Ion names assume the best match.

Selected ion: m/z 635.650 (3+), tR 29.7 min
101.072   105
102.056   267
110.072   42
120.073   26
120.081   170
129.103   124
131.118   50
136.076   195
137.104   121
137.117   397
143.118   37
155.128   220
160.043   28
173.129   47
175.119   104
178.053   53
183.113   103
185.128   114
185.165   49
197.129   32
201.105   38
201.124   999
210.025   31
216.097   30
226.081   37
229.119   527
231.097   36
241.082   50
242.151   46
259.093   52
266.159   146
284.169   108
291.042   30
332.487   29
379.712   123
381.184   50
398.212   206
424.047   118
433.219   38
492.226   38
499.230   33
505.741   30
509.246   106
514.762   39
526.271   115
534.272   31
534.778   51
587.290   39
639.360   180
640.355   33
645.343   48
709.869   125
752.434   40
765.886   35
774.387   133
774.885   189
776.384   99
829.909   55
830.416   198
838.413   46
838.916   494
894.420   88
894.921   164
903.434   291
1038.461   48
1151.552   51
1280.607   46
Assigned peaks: y1 +K(+8.01) 155.128; y2 +E 284.169; y3 +N 398.212; y4 +Q 526.271; y5 +L 639.360; y6 +I 752.434; y10++ 645.343; y11++ +E 709.869; y12++ +E 774.387; y13++ +E 838.916; y14++ +E 903.434; b2 +VE 229.119; y1-H2O 137.117; y2-H2O 266.159; y3-NH3 381.184; y4-NH3 509.246; y12-NH3++ 765.886; y13-H2O++ 829.909; y13-NH3++ 830.416; y14-H2O++ 894.420; y14-NH3++ 894.921; a2 201.124; internal EE-CO 231.097; internal EE-H2O 241.082; internal QI 242.151; internal EE 259.093; immonium Q 101.072; immonium E 102.056; y12++ 13C 774.885
Assignment: VEEEEER(+10.01)NQILQNEK(+8.01)
Assignment confidence: near certain
Molecular formula: C65[13C]12H127N17[15N]6O32 | Theoretical neutral mass: 1903.9242 Da | Matched intensity: 70% | Measured neutral mass: 1903.928 Da

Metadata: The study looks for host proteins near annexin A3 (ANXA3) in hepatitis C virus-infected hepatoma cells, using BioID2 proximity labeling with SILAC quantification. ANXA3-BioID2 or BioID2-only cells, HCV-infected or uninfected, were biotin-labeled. Sample details: organism: Homo sapiens; hepatitis C virus; strain: Huh7.5; material: cell lysate streptavidin pull-down; extract: biotinylated proteins, streptavidin enrichment, in-gel trypsin digest. Protease used: trypsin. The measurements used Q Exactive as the mass spectrometer and HCD for fragmentation.